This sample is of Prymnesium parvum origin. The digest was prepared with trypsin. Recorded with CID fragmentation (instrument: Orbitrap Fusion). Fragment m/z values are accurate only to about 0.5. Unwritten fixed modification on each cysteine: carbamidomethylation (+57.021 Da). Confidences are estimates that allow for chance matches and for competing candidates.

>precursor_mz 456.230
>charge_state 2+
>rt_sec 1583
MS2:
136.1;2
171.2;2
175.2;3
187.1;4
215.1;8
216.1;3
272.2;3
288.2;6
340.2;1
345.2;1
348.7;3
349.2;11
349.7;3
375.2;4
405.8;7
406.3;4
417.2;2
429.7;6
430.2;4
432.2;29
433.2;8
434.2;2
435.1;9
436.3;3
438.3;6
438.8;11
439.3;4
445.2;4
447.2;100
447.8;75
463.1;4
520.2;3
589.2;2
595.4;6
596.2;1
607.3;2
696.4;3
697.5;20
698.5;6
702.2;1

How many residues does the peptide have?
Number of residues: 8.

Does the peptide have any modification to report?
No, nothing to report.

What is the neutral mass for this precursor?
It comes to 910.445 Da, via (m/z − 1.00728) × 2.

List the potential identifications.
QSTYGSLR
P(correct): 99%
Not ruled out: none

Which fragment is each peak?
prec-H2O²⁺ = 447.2; y4 = 432.2; y4 isotope = 433.2; y2 = 288.2; y5 = 595.4; y3 = 375.2; b4-NH3 = 463.1; y6 = 696.4; y6²⁺ = 348.7; b5-NH3 = 520.2; y1 = 175.2; Imm-Y = 136.1; b6-NH3 = 607.3

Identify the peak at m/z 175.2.
The peak at m/z 175.2 belongs to y1, i.e. the last residue (R), charge 1+.

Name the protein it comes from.
Uncharacterized protein (AB1Y20_004965, A0AB34J4K9), residues 75 to 82.